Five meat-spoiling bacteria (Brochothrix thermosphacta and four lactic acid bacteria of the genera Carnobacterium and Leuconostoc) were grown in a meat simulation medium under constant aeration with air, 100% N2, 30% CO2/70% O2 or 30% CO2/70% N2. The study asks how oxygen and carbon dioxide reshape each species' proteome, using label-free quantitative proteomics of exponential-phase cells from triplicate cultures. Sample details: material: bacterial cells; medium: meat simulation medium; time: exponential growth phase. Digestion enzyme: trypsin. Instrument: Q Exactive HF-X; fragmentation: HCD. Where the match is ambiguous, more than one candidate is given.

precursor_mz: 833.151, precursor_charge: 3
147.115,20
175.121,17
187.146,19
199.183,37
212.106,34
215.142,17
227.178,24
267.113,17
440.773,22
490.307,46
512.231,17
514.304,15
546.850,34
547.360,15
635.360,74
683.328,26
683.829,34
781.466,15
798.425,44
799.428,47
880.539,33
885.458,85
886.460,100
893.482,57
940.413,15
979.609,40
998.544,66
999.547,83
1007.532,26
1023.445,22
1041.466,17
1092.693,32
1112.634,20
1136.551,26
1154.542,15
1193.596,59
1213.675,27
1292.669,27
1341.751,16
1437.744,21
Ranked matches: {"NKGITPGLVVLLVGENPASQTYVK": "90%"}
Chemical formula: C113H189N29O34
Protein: Bifunctional protein FolD (folD, A0A2R8A1L9)
Residues: 28-51
Protein's organism: Carnobacterium divergens
Neutral mass: 2496.431 Da
Order not shown by the fragments: N1-T5, P6-L8, G14-E15, P17-V23
Labelled peaks:
m/z 1193.596: y11
m/z 893.482: y8
m/z 490.307: b10(2+)
m/z 979.609: b10
m/z 546.850: b11(2+)
m/z 880.539: b9
m/z 1092.693: b11
m/z 1292.669: y12
m/z 1007.532: y9
m/z 440.773: b9(2+)
m/z 147.115: y1
m/z 781.466: b8
m/z 514.304: b5
Likely also present: EHQAAC(+57.02)IETIQTLISYPSYLR [z=3] - y1 175.121, b2 267.113, y5 635.360, y6 798.425, y7 885.458, y8 998.544